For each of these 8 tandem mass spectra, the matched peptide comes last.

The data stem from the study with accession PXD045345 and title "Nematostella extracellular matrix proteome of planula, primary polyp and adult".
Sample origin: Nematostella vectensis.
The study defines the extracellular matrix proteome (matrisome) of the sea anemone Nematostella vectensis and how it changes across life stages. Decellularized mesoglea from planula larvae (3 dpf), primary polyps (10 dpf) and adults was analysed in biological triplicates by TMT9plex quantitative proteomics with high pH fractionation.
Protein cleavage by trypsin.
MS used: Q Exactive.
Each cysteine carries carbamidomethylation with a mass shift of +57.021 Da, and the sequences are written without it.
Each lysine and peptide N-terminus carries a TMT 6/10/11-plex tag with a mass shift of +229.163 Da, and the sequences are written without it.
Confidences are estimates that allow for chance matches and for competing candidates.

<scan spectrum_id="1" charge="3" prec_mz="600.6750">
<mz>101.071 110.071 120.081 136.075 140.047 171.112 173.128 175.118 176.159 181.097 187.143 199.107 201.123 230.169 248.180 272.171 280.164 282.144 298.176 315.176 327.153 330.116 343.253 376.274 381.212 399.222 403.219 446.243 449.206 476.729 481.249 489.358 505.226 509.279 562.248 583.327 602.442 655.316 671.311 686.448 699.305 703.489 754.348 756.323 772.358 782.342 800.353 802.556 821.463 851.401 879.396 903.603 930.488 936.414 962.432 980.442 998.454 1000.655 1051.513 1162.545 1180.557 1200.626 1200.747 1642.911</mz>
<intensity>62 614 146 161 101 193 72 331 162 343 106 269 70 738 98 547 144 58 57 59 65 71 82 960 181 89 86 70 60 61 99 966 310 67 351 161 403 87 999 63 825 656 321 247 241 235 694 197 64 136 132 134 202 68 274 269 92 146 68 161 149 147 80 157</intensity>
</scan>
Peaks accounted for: 376.27 (y1), 489.36 (y2), 602.44 (y3), 703.49 (y4), 802.56 (y5), 903.60 (y6), 1000.66 (y7), 505.23 (b2), 562.25 (b3), 699.31 (b4), 800.35 (b5), 449.21 (b6²⁺), 998.45 (b7), 782.34 (b5-H2O), 879.40 (b6-H2O), 980.44 (b7-H2O), 1180.56 (b9-H2O), 671.31 (a4), 772.36 (a5), 171.11 (int TP-CO), 173.13 (int TV-CO), 181.10 (int TP-H2O), 199.11 (int TP), 201.12 (int TV), 280.16 (int PTV-H2O), 298.18 (int PTV), 399.22 (int TPTV), 110.07 (immonium H), 230.17 (intact tag)
Interpretation: CDGHTPTVTIIK
Confidence: very strong
Also possible: none found
Modified residues: only the fixed ones

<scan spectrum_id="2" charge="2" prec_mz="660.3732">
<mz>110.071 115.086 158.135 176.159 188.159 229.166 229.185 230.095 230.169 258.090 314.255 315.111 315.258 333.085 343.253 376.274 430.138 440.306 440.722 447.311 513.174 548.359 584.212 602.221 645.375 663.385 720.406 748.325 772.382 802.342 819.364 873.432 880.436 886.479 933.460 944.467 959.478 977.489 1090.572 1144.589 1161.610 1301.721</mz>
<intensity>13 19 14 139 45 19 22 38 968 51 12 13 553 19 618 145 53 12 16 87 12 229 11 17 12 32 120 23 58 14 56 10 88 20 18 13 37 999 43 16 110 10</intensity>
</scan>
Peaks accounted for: 376.27 (y1), 447.31 (y2), 548.36 (y3), 663.39 (y4), 720.41 (y5), 880.44 (y6), 440.72 (y6²⁺), 977.49 (y7), 343.25 (b1), 440.31 (b2), 772.38 (b5), 873.43 (b6), 944.47 (b7), 645.38 (y4-H2O), 959.48 (y7-H2O), 315.26 (a1), 230.10 (int PC-CO), 258.09 (int PC), 315.11 (int PCG), 333.09 (int CGD), 430.14 (int PCGD), 602.22 (int PCGDTA), 230.17 (intact tag)
Interpretation: IPCGDTAK
Confidence: very strong
Also possible: none found
Modified residues: only the fixed ones

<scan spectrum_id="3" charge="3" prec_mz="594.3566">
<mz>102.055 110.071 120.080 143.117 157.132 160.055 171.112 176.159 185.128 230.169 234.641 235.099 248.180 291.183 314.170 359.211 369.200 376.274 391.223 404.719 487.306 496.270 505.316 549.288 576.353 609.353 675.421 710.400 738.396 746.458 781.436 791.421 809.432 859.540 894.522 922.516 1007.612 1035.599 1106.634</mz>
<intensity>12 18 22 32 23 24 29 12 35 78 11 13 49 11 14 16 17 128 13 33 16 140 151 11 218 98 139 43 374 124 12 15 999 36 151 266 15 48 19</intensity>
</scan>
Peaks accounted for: 376.27 (y1), 505.32 (y2), 576.35 (y3), 675.42 (y4), 746.46 (y5), 859.54 (y6), 359.21 (b1), 496.27 (b2), 609.35 (b3), 738.40 (b4), 809.43 (b5), 922.52 (b6), 1035.60 (b7), 1106.63 (b8), 487.31 (y2-H2O), 791.42 (b5-H2O), 710.40 (a4), 781.44 (a5), 894.52 (a6), 1007.61 (a7), 143.12 (int AV-CO), 157.13 (int AI-CO), 171.11 (int AV), 185.13 (int AI), 314.17 (int LEA), 102.06 (immonium E), 110.07 (immonium H), 230.17 (intact tag)
Interpretation: EHLEAIIAVAEK
Confidence: very strong
Also possible: none found
Modified residues: only the fixed ones

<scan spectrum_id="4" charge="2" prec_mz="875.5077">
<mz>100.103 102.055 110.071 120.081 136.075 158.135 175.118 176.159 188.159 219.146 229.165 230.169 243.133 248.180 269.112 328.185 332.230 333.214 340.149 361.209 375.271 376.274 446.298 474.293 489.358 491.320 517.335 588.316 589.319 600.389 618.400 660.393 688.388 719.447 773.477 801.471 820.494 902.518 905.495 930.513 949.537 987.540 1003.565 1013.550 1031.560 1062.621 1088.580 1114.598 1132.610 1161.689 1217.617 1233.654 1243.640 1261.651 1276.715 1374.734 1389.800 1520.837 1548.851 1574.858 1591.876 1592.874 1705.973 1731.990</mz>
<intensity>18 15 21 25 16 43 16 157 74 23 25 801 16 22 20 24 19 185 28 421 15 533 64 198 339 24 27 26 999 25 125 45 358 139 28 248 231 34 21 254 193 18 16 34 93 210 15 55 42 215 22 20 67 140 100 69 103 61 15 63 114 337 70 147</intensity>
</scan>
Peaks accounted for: 376.27 (y1), 489.36 (y2), 618.40 (y3), 719.45 (y4), 820.49 (y5), 949.54 (y6), 1062.62 (y7), 1161.69 (y8), 1276.72 (y9), 1389.80 (y10), 361.21 (b1), 474.29 (b2), 589.32 (b3), 688.39 (b4), 801.47 (b5), 930.51 (b6), 1031.56 (b7), 1132.61 (b8), 1261.65 (b9), 1374.73 (b10), 600.39 (y3-H2O), 1013.55 (b7-H2O), 1114.60 (b8-H2O), 1243.64 (b9-H2O), 333.21 (a1), 446.30 (a2), 660.39 (a4), 773.48 (a5), 902.52 (a6), 1003.57 (a7), 1233.65 (a9), 243.13 (int LE), 328.19 (int LDV), 102.06 (immonium E), 230.17 (intact tag)
Interpretation: MLDVLETTEIK
Confidence: very strong
Also possible: none found
Modified residues: only the fixed ones

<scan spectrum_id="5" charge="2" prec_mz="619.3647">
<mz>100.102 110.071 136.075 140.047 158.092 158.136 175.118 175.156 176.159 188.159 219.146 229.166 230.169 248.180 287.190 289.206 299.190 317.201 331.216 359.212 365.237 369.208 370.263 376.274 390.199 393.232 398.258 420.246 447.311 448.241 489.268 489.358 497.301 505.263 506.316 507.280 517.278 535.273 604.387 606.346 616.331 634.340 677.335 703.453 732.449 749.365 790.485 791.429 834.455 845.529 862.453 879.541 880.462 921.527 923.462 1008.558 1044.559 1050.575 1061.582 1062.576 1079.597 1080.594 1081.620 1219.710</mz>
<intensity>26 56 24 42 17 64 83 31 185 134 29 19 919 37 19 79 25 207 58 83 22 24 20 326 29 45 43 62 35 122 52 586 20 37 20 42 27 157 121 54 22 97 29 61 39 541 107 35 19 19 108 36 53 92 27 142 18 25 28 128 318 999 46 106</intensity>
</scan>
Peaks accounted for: 376.27 (y1), 489.36 (y2), 604.39 (y3), 703.45 (y4), 790.49 (y5), 921.53 (y6), 317.20 (b1), 448.24 (b2), 535.27 (b3), 634.34 (b4), 749.37 (b5), 862.45 (b6), 616.33 (b4-H2O), 289.21 (a1), 420.25 (a2), 507.28 (a3), 606.35 (a4), 834.46 (a6), 230.17 (intact tag)
Interpretation: SMSVDLK
Confidence: very strong
Also possible: none found
Modified residues: only the fixed ones

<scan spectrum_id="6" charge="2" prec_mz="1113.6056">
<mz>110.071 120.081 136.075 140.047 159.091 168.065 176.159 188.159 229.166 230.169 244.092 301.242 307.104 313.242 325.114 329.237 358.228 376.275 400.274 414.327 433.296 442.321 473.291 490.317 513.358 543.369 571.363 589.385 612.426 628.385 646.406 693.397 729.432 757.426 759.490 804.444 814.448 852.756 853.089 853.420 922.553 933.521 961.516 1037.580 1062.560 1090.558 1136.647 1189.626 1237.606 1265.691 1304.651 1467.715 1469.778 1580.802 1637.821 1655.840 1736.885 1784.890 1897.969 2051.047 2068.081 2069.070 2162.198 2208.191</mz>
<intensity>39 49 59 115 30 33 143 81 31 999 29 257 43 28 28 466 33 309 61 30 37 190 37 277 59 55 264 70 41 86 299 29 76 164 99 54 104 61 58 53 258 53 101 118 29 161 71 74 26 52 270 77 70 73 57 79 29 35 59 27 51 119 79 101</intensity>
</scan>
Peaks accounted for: 376.28 (y1), 490.32 (y2), 589.39 (y3), 646.41 (y4), 759.49 (y5), 922.55 (y6), 1037.58 (y7), 1136.65 (y8), 1265.69 (y9), 1469.78 (y11), 1655.84 (y13), 1784.89 (y14), 1897.97 (y15), 329.24 (b1), 442.32 (b2), 571.36 (b3), 628.39 (b4), 757.43 (b5), 814.45 (b6), 961.52 (b7), 1090.56 (b8), 1189.63 (b9), 1304.65 (b10), 1467.72 (b11), 1580.80 (b12), 1637.82 (b13), 1736.89 (b14), 473.29 (y2-NH3), 301.24 (a1), 414.33 (a2), 543.37 (a3), 729.43 (a5), 933.52 (a7), 1062.56 (a8), 244.09 (int GEG), 120.08 (immonium F), 136.08 (immonium Y), 230.17 (intact tag)
Interpretation: VLEGEGFEVDYLGVNK
Confidence: very strong
Also possible: none found
Modified residues: only the fixed ones

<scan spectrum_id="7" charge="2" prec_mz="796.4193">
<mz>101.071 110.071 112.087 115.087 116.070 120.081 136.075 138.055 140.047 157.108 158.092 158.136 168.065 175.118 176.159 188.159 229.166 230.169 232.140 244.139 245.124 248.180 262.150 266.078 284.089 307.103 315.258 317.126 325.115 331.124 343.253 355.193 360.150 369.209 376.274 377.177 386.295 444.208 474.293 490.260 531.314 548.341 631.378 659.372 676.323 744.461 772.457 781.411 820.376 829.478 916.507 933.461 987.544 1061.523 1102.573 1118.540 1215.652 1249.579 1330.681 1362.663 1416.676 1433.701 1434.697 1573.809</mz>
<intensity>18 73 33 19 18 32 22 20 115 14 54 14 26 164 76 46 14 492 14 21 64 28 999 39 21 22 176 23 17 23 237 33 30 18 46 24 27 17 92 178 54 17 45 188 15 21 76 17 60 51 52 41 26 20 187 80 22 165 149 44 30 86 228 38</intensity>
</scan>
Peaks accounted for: 175.12 (y1), 262.15 (y2), 377.18 (y3), 490.26 (y4), 676.32 (y6), 820.38 (y8), 933.46 (y9), 1061.52 (y10), 1118.54 (y11), 1249.58 (y12), 343.25 (b1), 474.29 (b2), 531.31 (b3), 659.37 (b4), 772.46 (b5), 829.48 (b6), 916.51 (b7), 987.54 (b8), 1102.57 (b9), 1215.65 (b10), 1330.68 (b11), 157.11 (y1-H2O), 158.09 (y1-NH3), 244.14 (y2-H2O), 245.12 (y2-NH3), 360.15 (y3-NH3), 315.26 (a1), 631.38 (a4), 744.46 (a5), 317.13 (int MGQ), 331.12 (int GSAD), 101.07 (immonium Q), 112.09 (immonium R-NH3), 230.17 (intact tag)
Interpretation: IMGQLGSADIDSR
Confidence: very strong
Also possible: none found
Modified residues: only the fixed ones

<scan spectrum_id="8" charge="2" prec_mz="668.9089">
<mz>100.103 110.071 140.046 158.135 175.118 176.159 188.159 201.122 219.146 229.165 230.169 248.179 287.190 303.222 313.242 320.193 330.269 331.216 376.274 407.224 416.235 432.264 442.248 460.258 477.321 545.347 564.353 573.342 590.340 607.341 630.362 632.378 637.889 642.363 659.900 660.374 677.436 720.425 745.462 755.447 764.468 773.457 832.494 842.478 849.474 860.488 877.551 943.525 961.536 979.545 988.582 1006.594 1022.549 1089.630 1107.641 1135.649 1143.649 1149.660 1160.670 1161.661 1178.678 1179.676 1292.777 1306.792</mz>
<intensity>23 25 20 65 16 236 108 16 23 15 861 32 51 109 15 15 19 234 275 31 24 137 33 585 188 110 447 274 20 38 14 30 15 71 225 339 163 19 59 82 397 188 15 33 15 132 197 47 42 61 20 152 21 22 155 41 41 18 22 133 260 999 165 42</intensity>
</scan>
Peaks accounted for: 376.27 (y1), 477.32 (y2), 564.35 (y3), 677.44 (y4), 764.47 (y5), 877.55 (y6), 1006.59 (y7), 331.22 (b1), 460.26 (b2), 573.34 (b3), 660.37 (b4), 773.46 (b5), 860.49 (b6), 961.54 (b7), 988.58 (y7-H2O), 442.25 (b2-H2O), 642.36 (b4-H2O), 755.45 (b5-H2O), 842.48 (b6-H2O), 943.53 (b7-H2O), 303.22 (a1), 432.26 (a2), 545.35 (a3), 632.38 (a4), 745.46 (a5), 832.49 (a6), 659.90 (p-H2O²⁺), 201.12 (int IS), 230.17 (intact tag)
Interpretation: TEISISTK
Confidence: very strong
Also possible: none found
Modified residues: only the fixed ones